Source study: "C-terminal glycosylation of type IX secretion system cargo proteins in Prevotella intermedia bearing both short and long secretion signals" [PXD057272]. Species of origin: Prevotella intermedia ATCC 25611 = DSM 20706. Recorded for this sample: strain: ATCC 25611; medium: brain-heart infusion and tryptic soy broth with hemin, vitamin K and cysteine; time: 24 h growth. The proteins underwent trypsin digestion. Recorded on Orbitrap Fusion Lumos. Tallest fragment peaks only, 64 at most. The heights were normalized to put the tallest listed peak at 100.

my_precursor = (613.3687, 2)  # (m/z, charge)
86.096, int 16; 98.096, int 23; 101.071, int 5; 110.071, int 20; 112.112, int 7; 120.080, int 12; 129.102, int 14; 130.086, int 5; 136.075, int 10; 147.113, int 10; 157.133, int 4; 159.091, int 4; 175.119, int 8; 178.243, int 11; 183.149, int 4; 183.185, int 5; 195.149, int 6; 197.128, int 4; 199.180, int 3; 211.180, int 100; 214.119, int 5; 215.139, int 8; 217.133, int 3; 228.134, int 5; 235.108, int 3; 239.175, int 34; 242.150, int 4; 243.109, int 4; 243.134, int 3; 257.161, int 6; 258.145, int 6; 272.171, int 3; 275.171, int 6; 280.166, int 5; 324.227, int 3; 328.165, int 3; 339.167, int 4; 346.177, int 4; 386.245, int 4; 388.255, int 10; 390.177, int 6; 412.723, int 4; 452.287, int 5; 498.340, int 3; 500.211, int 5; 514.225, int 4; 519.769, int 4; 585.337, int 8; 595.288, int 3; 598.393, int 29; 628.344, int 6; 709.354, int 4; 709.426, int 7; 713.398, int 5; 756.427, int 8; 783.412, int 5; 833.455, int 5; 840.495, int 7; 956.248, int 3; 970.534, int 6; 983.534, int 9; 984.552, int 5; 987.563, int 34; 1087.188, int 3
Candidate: [Delta:H(2)C(2)]-LVFNQPILQK (confidence 0.85) or something else (confidence 0.15)
Modifications: an acetaldehyde adduct on the N-terminus | Error: -0.2 ppm | Bond coverage: 6 of 9
Labelled peaks: 147.113 = y1; 275.171 = y2; 388.255 = y3; 598.393 = y5; 840.495 = y7; 987.563 = y8; 239.175 = b2; 386.245 = b3; 628.344 = b5; 129.102 = y1-H2O; 130.086 = y1-NH3; 257.161 = y2-H2O; 258.145 = y2-NH3; 709.426 = y6-NH3; 970.534 = y8-NH3; 112.112 = a1; 211.180 = a2; 242.150 = LQ internal; 243.109 = NQ internal; 324.227 = PIL internal; 390.177 = FNQ internal; 452.287 = QPIL internal; 86.096 = imm(L/I); 101.071 = imm(Q); 120.080 = imm(F)